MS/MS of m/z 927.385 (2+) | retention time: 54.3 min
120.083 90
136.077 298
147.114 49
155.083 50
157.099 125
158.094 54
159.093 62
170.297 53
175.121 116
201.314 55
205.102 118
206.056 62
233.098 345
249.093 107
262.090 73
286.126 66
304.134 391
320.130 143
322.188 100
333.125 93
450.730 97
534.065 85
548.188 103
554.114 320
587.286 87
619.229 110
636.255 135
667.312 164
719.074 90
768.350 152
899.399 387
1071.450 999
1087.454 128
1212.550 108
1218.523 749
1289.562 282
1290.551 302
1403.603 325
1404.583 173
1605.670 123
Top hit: TM[Oxidation]AMNAFGDMTSEEFR
How sure: 55%
Could also be: TMAM[Oxidation]NAFGDMTSEEFR (45%)
Positional isomers that this scan does not fully resolve.
From protein: Procathepsin L (CTSL, P07711)
Position in protein: 74-89
Assignments for the leading candidate: 1071.450 -> y9, 1218.523 -> y10, 899.399 -> y7, 233.098 -> MT internal, 1403.603 -> y12, 1289.562 -> y11, 667.312 -> y5, 768.350 -> y6, 320.130 -> b3, 636.255 -> b6, 1605.670 -> y14, 205.102 -> MT-CO internal, 175.121 -> y1, 619.229 -> b6-NH3, 249.093 -> b2, 548.188 -> b5-NH3, 322.188 -> y2, 120.083 -> immonium F, 158.094 -> y1-NH3

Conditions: Biological source: Homo sapiens. The technique used to fragment the peptides was HCD.